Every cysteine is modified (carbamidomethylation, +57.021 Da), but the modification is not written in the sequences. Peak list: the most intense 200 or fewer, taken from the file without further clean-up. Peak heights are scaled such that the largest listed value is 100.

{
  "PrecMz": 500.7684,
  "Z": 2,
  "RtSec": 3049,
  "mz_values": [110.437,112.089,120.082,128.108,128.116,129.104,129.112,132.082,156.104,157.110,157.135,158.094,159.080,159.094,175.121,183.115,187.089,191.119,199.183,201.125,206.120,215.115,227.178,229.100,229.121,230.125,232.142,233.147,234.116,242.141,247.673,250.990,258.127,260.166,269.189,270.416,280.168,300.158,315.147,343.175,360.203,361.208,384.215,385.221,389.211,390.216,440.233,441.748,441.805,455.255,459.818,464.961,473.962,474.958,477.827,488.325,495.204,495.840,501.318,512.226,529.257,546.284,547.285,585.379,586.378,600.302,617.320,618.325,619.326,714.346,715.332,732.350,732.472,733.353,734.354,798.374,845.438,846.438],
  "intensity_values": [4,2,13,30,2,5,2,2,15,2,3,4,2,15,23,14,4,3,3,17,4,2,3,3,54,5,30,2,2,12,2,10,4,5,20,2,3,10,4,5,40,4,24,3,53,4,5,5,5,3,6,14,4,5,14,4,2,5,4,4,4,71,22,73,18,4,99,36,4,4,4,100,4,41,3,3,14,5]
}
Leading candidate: (ac)-LLDAWQGR
Reliability: 0.99
Mass error: +8.5 ppm; Explained intensity: 68%; Protein match: Myeloid differentiation primary response protein MyD88 (MYD88, Q99836); Precursor neutral mass: 999.522 Da; Order taken from the database: none
Matched peaks:
imm. R-NH3: 112.089
a1: 128.108
a1+i: 129.112
b1: 156.104
y1-H2O: 157.110
y1-NH3: 158.094
imm. W: 159.094
y1: 175.121
internal LD-CO: 201.125
y2-NH3: 215.115
internal LD: 229.121
internal LD+i: 230.125
y2: 232.142
y2+i: 233.147
internal AW: 258.127
b2: 269.189
internal LDA: 300.158
internal WQ: 315.147
y3-NH3: 343.175
y3: 360.203
y3+i: 361.208
b3: 384.215
b3+i: 385.221
b4: 455.255
y4-NH3: 529.257
y4: 546.284
y4+i: 547.285
y5: 617.320
y5+i: 618.325
y5+2i: 619.326
y6-H2O: 714.346
y6: 732.350
y6+i: 733.353
y6+2i: 734.354
y7: 845.438
y7+i: 846.438

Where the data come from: Species of origin: Homo sapiens. The peptides come from proteins digested with trypsin. Fragmented using HCD.